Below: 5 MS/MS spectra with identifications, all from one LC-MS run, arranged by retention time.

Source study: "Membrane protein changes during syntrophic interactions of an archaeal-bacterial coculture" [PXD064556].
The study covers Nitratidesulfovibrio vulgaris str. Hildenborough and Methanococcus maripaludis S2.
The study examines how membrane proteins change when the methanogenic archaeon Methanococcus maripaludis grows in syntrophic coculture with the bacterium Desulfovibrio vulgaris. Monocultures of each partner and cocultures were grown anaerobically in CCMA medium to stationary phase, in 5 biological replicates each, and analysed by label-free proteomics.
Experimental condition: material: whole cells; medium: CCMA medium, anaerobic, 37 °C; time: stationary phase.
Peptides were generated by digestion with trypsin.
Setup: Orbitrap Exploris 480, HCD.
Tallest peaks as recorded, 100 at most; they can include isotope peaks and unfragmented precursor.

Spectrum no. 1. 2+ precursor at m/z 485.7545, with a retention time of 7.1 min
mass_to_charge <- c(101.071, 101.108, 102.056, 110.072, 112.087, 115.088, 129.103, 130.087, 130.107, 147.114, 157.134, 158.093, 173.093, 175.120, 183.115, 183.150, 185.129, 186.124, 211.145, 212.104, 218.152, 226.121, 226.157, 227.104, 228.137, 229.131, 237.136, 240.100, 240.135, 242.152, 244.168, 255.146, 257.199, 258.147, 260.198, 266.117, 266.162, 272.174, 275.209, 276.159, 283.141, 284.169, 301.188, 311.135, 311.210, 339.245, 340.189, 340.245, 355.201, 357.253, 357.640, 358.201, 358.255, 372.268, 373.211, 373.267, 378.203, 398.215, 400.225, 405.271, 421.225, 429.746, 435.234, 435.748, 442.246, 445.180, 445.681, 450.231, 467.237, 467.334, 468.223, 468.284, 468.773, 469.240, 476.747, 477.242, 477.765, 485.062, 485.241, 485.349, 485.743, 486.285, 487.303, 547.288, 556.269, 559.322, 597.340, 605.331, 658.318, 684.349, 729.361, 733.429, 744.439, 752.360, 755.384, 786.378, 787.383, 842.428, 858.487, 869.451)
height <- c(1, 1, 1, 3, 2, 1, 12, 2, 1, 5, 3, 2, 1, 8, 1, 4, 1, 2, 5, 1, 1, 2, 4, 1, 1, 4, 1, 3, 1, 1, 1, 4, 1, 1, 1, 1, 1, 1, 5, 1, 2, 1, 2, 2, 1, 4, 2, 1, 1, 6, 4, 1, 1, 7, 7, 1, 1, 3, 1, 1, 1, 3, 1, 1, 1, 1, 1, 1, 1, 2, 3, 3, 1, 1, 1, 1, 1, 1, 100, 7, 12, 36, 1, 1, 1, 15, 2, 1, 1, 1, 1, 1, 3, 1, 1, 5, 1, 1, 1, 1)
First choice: ALGASESAHK
Reliability: 0.90
Bonds covered: 8 of 9 | Termini: one end was not made by the enzyme
Peak identities: 147.114 (y1), 284.169 (y2), 442.246 (y4), 658.318 (y6), 729.361 (y7), 786.378 (y8), 450.231 (y9++), 185.129 (b2), 242.152 (b3), 400.225 (b5), 129.103 (y1-H2O), 130.087 (y1-NH3), 266.162 (y2-H2O), 157.134 (a2), 476.747 (p-H2O++), 477.242 (p-NH3++), 101.108 (immonium K), 102.056 (immonium E), 110.072 (immonium H), 130.107 (y1-H2O iso1), 787.383 (y8 iso1)

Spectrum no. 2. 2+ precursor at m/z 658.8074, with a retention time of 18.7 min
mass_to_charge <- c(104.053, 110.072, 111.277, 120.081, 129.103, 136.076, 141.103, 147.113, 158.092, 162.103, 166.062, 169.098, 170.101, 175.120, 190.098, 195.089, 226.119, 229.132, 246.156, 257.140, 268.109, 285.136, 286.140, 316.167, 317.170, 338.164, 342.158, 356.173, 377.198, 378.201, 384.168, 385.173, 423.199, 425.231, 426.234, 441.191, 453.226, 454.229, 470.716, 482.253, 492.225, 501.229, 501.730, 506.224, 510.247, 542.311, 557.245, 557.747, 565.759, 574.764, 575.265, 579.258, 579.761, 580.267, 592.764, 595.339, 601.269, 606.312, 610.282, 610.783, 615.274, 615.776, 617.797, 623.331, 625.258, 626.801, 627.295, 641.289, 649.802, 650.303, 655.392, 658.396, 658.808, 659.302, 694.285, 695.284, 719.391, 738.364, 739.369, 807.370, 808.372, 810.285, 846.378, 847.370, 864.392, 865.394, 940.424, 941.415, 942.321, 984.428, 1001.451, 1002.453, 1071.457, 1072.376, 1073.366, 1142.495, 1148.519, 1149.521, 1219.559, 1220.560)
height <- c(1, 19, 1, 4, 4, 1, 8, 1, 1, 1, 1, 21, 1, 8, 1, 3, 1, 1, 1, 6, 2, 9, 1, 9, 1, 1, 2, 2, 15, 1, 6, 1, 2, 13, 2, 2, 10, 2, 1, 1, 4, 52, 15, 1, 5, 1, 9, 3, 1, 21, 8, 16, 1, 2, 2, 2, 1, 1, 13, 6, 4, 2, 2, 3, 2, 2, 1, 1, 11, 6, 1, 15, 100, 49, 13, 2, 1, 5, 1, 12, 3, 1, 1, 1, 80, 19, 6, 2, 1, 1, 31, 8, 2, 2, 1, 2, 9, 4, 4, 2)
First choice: PAFHGLDSDMAR
Reliability: 0.99
Bonds covered: 11 of 11
Peak identities: 175.120 (y1), 246.156 (y2), 377.198 (y3), 492.225 (y4), 579.258 (y5), 694.285 (y6), 807.370 (y7), 864.392 (y8), 1001.451 (y9), 501.229 (y9++), 1148.519 (y10), 574.764 (y10++), 1219.559 (y11), 610.282 (y11++), 169.098 (b2), 316.167 (b3), 453.226 (b4), 510.247 (b5), 623.331 (b6), 738.364 (b7), 940.424 (b9), 470.716 (b9++), 1071.457 (b10), 1142.495 (b11), 158.092 (y1-NH3), 229.132 (y2-NH3), 846.378 (y8-H2O), 847.370 (y8-NH3), 984.428 (y9-NH3), 565.759 (y10-H2O++), 141.103 (a2), 425.231 (a4), 482.253 (a5), 595.339 (a6), 649.802 (p-H2O++), 658.808 (p++), 195.089 (int HG), 257.140 (int FH-CO), 285.136 (int FH), 286.140 (int GLD), 342.158 (int FHG), 356.173 (int AFH), 423.199 (int HGLD), 104.053 (immonium M), 110.072 (immonium H), 120.081 (immonium F), 170.101 (b2 iso1), 317.170 (b3 iso1), 378.201 (y3 iso1), 426.234 (a4 iso1), 454.229 (b4 iso1), 501.730 (y9++ iso1), 575.265 (y10++ iso1), 580.267 (y5 iso1), 610.783 (y11++ iso1), 650.303 (p-H2O++ iso1), 695.284 (y6 iso1), 739.369 (b7 iso1), 808.372 (y7 iso1), 865.394 (y8 iso1), 1002.453 (y9 iso1), 1149.521 (y10 iso1), 1220.560 (y11 iso1)

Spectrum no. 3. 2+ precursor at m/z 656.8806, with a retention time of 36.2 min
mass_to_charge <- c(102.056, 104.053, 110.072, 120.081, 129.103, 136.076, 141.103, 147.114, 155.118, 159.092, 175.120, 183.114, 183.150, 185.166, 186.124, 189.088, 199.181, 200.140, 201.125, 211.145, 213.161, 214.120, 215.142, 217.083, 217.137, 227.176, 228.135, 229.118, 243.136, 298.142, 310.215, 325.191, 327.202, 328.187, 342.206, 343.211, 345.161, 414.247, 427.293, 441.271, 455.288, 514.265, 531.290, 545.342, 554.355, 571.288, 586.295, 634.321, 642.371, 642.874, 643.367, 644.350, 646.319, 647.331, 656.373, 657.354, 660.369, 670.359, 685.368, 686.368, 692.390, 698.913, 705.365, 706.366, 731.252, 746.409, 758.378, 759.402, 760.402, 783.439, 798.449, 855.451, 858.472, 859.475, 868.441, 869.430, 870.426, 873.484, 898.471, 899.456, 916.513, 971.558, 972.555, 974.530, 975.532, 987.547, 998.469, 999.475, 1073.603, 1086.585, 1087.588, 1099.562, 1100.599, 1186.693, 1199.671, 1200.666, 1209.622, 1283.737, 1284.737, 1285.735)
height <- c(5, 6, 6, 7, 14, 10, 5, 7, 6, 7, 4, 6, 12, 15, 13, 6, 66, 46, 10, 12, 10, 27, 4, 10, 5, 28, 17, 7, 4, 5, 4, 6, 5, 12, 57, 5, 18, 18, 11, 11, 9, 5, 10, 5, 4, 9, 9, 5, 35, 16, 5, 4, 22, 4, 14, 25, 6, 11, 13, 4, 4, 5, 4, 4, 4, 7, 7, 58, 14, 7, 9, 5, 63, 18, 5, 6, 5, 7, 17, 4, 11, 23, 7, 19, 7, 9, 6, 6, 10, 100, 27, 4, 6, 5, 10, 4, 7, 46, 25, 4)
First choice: IIDIVLDRAN[Deamidated]GL
Reliability: 0.95
Bonds covered: 7 of 11
Peak identities: 531.290 (y5), 646.319 (y6), 759.402 (y7), 858.472 (y8), 971.558 (y9), 1086.585 (y10), 1199.671 (y11), 227.176 (b2), 342.206 (b3), 455.288 (b4), 554.355 (b5), 514.265 (y5-NH3), 199.181 (a2), 427.293 (a4), 328.187 (int DIV), 441.271 (int IDIV), 343.211 (b3 iso1), 760.402 (y7 iso1), 859.475 (y8 iso1), 972.555 (y9 iso1), 1087.588 (y10 iso1), 1200.666 (y11 iso1)

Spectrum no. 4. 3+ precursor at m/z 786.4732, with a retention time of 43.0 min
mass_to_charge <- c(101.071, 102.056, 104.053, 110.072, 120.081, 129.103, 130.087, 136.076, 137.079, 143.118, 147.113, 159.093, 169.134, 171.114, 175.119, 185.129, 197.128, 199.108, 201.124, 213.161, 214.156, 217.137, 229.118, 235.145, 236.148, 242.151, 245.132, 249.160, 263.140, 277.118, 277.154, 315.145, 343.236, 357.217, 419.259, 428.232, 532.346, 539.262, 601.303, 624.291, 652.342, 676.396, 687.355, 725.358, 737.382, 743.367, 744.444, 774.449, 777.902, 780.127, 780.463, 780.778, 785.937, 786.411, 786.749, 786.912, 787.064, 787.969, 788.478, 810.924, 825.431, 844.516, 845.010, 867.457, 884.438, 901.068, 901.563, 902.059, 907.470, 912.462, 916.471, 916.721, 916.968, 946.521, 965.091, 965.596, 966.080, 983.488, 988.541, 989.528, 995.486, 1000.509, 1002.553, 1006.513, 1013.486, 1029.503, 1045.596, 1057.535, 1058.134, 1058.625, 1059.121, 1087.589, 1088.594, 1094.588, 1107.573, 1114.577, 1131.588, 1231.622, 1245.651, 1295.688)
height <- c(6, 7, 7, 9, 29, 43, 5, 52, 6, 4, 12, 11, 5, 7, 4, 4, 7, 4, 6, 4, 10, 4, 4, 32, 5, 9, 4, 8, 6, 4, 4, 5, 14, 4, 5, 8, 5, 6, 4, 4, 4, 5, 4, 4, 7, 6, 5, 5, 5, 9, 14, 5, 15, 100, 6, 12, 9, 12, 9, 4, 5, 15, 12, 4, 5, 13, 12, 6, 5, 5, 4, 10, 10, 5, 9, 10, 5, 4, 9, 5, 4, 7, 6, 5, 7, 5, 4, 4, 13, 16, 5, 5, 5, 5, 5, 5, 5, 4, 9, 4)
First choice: QLWQLLSGEPVRLPPSVLPVK as its M+1 isotope
Reliability: 0.85
Bonds covered: 7 of 20
Peak identities: 147.113 (y1), 343.236 (y3), 744.444 (y14++), 844.516 (y16++), 901.068 (y17++), 965.091 (y18++), 1058.134 (y19++), 242.151 (b2), 428.232 (b3), 129.103 (y1-H2O), 130.087 (y1-NH3), 539.262 (b4-NH3), 652.342 (b5-NH3), 101.071 (a1), 214.156 (a2), 780.127 (p-H2O+++), 102.056 (immonium E), 159.093 (immonium W), 780.463 (p-H2O+++ iso1), 845.010 (y16++ iso1), 901.563 (y17++ iso1), 902.059 (y17++ iso2), 965.596 (y18++ iso1)

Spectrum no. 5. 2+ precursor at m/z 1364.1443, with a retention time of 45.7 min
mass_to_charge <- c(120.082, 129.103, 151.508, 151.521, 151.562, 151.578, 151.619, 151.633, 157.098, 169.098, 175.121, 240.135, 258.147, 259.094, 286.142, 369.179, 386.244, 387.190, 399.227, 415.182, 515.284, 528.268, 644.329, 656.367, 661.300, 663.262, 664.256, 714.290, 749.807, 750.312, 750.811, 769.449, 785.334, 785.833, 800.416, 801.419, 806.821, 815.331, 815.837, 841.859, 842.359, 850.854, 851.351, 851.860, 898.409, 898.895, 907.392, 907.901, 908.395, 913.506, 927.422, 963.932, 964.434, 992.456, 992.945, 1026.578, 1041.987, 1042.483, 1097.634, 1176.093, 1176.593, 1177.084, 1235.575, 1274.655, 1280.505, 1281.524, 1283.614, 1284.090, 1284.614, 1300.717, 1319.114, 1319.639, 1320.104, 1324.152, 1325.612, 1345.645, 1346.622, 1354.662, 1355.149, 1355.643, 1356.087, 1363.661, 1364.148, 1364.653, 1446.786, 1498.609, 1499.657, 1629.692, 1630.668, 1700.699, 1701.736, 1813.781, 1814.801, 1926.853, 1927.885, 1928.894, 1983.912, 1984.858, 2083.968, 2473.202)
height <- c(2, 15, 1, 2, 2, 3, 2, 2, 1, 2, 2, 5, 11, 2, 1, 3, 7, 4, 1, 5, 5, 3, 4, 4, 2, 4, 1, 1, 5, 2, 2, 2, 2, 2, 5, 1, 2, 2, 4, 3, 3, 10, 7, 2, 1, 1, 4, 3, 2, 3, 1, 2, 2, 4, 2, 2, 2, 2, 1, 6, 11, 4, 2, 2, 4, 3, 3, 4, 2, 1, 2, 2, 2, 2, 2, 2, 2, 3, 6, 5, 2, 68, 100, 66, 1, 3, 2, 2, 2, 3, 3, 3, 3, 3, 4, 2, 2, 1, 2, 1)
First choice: MEDMRPFNGSDFAMALLGVEEKPAA as its M+1 isotope
Reliability: 0.99
Bonds covered: 17 of 24
Peak identities: 258.147 (y3), 386.244 (y4), 515.284 (y5), 644.329 (y6), 800.416 (y8), 913.506 (y9), 1026.578 (y10), 1097.634 (y11), 1446.786 (y14), 1176.093 (y22++), 663.262 (b5), 907.392 (b7), 1280.505 (b11), 714.290 (b12++), 1498.609 (b13), 749.807 (b13++), 1629.692 (b14), 815.331 (b14++), 1700.699 (b15), 850.854 (b15++), 1813.781 (b16), 1926.853 (b17), 963.932 (b17++), 1983.912 (b18), 992.456 (b18++), 1041.987 (b19++), 1283.614 (b23++), 1319.114 (b24++), 240.135 (y3-H2O), 806.821 (b14-NH3++), 841.859 (b15-H2O++), 898.895 (b16-NH3++), 1354.662 (p-H2O++), 1355.149 (p-NH3++), 286.142 (int GVE), 369.179 (int EEK-H2O), 387.190 (int EEK), 399.227 (int LGVE), 415.182 (int GVEE), 120.082 (immonium F), 750.312 (b13++ iso1), 750.811 (b13++ iso2), 801.419 (y8 iso1), 815.837 (b14++ iso1), 842.359 (b15-H2O++ iso1), 851.351 (b15++ iso1), 851.860 (b15++ iso2), 908.395 (b7 iso1), 964.434 (b17++ iso1), 1042.483 (b19++ iso1), 1176.593 (y22++ iso1), 1355.643 (p-NH3++ iso1)